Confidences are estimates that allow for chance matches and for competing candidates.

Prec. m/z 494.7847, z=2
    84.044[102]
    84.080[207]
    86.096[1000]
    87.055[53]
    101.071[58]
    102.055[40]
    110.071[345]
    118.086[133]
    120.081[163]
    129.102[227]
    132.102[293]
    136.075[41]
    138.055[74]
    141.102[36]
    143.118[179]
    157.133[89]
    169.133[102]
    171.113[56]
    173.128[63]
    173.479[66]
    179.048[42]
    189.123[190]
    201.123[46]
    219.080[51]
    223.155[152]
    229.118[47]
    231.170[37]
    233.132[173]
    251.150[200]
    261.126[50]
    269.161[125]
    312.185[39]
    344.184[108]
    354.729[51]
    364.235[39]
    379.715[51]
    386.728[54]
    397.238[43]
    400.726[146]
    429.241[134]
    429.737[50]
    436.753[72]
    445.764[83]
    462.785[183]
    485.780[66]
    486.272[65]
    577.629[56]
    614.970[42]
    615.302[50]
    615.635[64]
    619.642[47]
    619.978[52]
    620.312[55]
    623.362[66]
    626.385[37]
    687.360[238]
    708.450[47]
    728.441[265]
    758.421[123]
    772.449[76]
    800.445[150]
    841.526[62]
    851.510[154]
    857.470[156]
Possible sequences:
- M[+15.9949]LGRVNLGL (confidence 99%)
Mods: oxidation on M1; Theoretical neutral mass: 987.5535 Da; Precursor error: +1.3 ppm; Protein: Transmembrane protein 209 (TMEM209, Q96SK2); Observed mass: 987.555 Da; Order not shown by the fragments: G3-N6
Peak assignments:
ion	m/z
y1	132.102
y2	189.123
y7	728.441
y8	841.526
b2	261.126
b6	687.360
b6^2+	344.184
b7	800.445
b7^2+	400.726
b8	857.470
b8^2+	429.241
y2-H2O	171.113
b4-NH3^2+	229.118
b6-CH4SO	623.362
a2	233.132
a7	772.449
precursor-CH4SO^2+	462.785
precursor-H2O^2+	485.780
precursor-NH3^2+	486.272
imm(L/I)	86.096
imm(N)	87.055

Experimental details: Material from Homo sapiens was analysed. Which protease was used? None; the peptides were measured undigested. MS2 spectra: HCD, acquired on Orbitrap Fusion.